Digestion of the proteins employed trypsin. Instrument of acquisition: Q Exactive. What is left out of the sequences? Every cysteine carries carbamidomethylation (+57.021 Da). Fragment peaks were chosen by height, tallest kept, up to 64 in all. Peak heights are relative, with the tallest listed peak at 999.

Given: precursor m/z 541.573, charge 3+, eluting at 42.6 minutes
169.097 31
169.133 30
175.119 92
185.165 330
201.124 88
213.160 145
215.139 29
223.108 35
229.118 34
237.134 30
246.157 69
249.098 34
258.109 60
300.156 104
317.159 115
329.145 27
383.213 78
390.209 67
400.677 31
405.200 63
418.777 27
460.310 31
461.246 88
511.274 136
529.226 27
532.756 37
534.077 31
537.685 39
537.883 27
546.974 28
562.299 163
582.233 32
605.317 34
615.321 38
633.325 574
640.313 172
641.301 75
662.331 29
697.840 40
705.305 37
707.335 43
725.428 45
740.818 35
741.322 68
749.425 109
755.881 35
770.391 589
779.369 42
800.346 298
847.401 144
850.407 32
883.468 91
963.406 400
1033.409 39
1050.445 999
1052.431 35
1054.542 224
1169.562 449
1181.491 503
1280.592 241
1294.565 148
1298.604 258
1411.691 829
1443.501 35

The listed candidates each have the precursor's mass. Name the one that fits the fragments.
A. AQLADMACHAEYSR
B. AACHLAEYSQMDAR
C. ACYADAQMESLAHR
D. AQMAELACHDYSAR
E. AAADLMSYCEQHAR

Choose E, AAADLMSYCEQHAR.

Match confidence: confident, 99%
Interpreted peaks: y1 (175.119), y2 (246.157), y3 (383.213), y4 (511.274), y5 (640.313), y6 (800.346), y6++ (400.677), y7 (963.406), y8 (1050.445), y9 (1181.491), y10 (1294.565), y11++ (705.305), y12++ (740.818), b4 (329.145), y8-NH3 (1033.409), y9-H2O++ (582.233), internal AAD (258.109), internal ADL (300.156)